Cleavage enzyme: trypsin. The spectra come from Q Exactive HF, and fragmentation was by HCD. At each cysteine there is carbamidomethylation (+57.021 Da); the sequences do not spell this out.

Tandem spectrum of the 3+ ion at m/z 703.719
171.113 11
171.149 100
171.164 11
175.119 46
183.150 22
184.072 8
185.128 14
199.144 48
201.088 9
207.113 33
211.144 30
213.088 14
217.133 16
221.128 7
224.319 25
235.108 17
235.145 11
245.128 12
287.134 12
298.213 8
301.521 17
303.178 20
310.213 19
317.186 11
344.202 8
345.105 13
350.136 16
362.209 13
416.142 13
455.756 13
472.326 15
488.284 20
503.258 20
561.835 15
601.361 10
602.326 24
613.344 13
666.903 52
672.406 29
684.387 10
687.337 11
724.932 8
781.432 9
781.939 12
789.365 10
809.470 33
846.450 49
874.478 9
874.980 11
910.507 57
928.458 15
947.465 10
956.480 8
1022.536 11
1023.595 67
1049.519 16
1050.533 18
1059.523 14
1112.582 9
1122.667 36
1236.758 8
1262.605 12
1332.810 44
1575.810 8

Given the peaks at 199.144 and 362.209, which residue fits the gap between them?
A difference of 163.065 is observed; it matches tyrosine (Y), residue mass 163.063.

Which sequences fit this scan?
- VVYADNDPIVLTHAEALLR (confidence 99%)

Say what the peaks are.
175.119 is y1; 472.326 is y4; 601.361 is y5; 672.406 is y6; 809.470 is y7; 910.507 is y8; 455.756 is y8^2+; 1023.595 is y9; 1122.667 is y10; 561.835 is y10^2+; 1332.810 is y12; 666.903 is y12^2+; 781.432 is y14^2+; 874.478 is y16^2+; 199.144 is b2; 362.209 is b3; 344.202 is b3-18; 171.149 is a2; 183.150 is internal-PI-28; 185.128 is internal-AL; 201.088 is internal-AE; 207.113 is internal-YA-28; 211.144 is internal-PI; 213.088 is internal-DP; 235.108 is internal-YA; 298.213 is internal-ALL; 310.213 is internal-PIV; 345.105 is internal-DND; 350.136 is internal-YAD; 416.142 is internal-ADND; 781.939 is y14^2+ M+1; 874.980 is y16^2+ M+1
Probable co-eluting peptide: SDLTTDRFLPDPFVAEAGR [z=3] - 303.178 is y3; 503.258 is y5; 602.326 is y6; 846.450 is y8